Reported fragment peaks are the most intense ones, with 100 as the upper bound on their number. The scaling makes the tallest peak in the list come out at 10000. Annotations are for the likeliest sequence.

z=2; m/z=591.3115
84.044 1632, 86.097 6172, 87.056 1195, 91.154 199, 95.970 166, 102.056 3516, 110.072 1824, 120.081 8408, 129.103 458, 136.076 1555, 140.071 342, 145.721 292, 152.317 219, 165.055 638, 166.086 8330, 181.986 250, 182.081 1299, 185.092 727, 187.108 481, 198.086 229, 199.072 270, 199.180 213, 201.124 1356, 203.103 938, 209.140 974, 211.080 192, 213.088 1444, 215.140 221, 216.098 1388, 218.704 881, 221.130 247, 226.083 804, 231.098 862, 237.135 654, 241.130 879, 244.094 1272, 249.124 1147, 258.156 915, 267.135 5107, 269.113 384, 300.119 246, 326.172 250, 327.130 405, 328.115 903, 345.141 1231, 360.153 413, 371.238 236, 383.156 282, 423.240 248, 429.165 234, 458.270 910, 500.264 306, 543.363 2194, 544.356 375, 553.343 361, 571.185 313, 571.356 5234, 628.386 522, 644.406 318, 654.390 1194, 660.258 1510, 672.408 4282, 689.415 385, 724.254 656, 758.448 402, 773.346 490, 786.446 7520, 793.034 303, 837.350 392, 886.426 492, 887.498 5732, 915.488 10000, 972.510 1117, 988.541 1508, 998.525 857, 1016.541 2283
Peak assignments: {"y1 +F": 166.086, "y2 +T": 267.135, "b2 +TR": 258.156, "b3 +L": 371.238, "b4 +S": 458.270, "b5 +I": 571.356, "b6 +T": 672.408, "b7 +N": 786.446, "b8 +E": 915.488, "b9 +T": 1016.541, "y2-18": 249.124, "b2-17": 241.130, "b5-18": 553.343, "b6-18": 654.390, "b9-18": 998.525, "b9-17(2+)": 500.264, "a5": 543.363, "a6": 644.406, "a7": 758.448, "a8": 887.498, "a9": 988.541, "TN-18 internal": 198.086, "LS internal": 201.124, "ET-28 internal": 203.103, "ET-18 internal": 213.088, "IT internal": 215.140, "TN internal": 216.098, "NE-18 internal": 226.083, "ET internal": 231.098, "NE internal": 244.094, "TNE-18 internal": 327.130, "TNE internal": 345.141, "E-18 immonium": 84.044, "L/I immonium": 86.097, "N immonium": 87.056, "E immonium": 102.056, "F immonium": 120.081}
Possible sequences:
  TRLSITNETF: 99%
Modifications: none | Molecular formula: C51H84N14O18 | Calculated mass: 1180.6088 Da | Mass error: -0.3 ppm | Share of listed intensity explained: 81% | Bonds covered: 8 of 9 | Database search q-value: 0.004 | From protein: TM2 domain-containing protein 1 (TM2D1, Q9BX74) | Measured neutral mass: 1180.608 Da

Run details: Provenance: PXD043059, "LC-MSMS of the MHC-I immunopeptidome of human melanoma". Sample: Homo sapiens. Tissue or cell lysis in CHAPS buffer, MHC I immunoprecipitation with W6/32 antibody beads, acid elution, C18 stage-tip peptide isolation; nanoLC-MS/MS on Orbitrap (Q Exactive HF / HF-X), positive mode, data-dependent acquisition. Recorded for this sample: extract: MHC class I immunoprecipitated peptides. Proteolytic digestion was not part of the sample preparation.